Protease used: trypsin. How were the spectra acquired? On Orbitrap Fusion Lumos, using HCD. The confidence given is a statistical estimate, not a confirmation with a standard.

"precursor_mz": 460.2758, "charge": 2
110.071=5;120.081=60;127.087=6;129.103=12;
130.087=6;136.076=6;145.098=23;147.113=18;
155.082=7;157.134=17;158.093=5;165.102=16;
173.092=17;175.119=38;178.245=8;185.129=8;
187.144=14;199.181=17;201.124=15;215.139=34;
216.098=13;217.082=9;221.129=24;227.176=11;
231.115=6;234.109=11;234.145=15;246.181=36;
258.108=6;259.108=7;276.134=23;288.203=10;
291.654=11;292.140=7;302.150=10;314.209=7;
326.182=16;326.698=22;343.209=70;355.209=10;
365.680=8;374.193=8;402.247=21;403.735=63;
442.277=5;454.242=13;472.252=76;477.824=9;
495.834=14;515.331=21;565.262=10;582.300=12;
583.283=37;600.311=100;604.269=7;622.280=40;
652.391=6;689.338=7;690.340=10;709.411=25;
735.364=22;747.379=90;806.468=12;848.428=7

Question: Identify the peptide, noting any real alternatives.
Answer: LPGHLGAVR
Estimated probability: 99%
Close rivals: nothing close

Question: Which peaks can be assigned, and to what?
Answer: imm. H (110.071), y1-NH3 (158.093), y1 (175.119), y6++ (326.698), y7++ (355.209), y4 (402.247), y8++ (403.735), y5 (515.331), y6 (652.391), y7 (709.411), y8 (806.468)
Probable second peptide in the scan: ATFQEPAR (2+, m/z 460.24): b2 (173.092), y3 (343.209), y4 (472.252), y5 (600.311), y6 (747.379), y7 (848.428)